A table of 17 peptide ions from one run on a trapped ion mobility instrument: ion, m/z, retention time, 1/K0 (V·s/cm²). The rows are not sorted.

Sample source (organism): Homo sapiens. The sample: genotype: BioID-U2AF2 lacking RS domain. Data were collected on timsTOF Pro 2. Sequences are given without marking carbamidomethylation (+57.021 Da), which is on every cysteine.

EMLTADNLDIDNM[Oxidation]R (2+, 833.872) RT 64.0 min; 1/K0 = 1.080
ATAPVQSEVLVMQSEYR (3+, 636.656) RT 69.4 min; 1/K0 = 0.953
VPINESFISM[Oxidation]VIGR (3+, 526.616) RT 86.2 min; 1/K0 = 0.840
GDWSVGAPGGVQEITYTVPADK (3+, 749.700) RT 77.3 min; 1/K0 = 0.998
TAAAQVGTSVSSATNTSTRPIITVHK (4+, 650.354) RT 53.8 min; 1/K0 = 0.960
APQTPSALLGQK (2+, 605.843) RT 51.8 min; 1/K0 = 0.949
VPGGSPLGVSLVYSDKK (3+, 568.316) RT 62.7 min; 1/K0 = 0.924
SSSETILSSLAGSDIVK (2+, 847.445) RT 80.8 min; 1/K0 = 1.095
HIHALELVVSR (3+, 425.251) RT 51.4 min; 1/K0 = 0.784
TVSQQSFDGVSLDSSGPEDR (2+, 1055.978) RT 61.5 min; 1/K0 = 1.206
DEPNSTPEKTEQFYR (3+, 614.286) RT 42.3 min; 1/K0 = 0.887
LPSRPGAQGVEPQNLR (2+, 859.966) RT 44.2 min; 1/K0 = 1.109
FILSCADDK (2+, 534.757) RT 51.8 min; 1/K0 = 0.894
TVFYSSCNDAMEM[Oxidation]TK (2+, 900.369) RT 52.2 min; 1/K0 = 1.105
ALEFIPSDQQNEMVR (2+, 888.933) RT 69.7 min; 1/K0 = 1.126
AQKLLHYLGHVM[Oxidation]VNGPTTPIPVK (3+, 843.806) RT 63.5 min; 1/K0 = 1.033
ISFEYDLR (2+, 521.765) RT 65.0 min; 1/K0 = 0.877